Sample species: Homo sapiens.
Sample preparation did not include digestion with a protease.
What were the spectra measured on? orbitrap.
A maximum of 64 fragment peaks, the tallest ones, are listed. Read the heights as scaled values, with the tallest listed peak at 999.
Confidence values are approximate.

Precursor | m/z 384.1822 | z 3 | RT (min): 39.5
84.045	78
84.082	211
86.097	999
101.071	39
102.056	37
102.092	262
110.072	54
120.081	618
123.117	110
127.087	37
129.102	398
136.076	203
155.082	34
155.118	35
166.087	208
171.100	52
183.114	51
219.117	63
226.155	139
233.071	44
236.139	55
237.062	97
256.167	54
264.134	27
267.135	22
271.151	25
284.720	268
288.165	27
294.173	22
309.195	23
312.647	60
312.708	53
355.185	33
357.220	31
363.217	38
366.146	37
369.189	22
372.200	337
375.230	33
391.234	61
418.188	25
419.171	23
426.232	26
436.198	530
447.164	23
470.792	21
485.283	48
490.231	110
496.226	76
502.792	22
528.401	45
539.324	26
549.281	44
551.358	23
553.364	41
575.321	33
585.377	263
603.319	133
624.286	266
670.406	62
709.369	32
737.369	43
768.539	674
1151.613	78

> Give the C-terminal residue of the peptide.
F = phenylalanine.

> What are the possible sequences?
RHSDQIM[Oxidation]TF (confidence 99%)

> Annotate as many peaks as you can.
- Imm-Q-NH3, 84.05
- Imm-L/I, 86.10
- Imm-Q, 101.07
- Imm-H, 110.07
- Imm-F, 120.08
- y1, 166.09
- y2, 267.14
- b5^2+, 312.65
- b6^2+, 369.19
- int(QIM[Oxidation]T), 490.23
- b4, 496.23
- b5, 624.29
- b6, 737.37

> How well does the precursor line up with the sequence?
The theoretical m/z is 384.1818, which gives an error of +0.9 ppm.

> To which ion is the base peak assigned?
Peak m/z 86.097 -> Imm-L/I: the immonium ion of leucine or isoleucine.

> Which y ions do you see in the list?
y1 and y2.

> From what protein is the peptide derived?
BRCA1-A complex subunit Abraxas 1 (ABRAXAS1, Q6UWZ7), residues 104 to 112.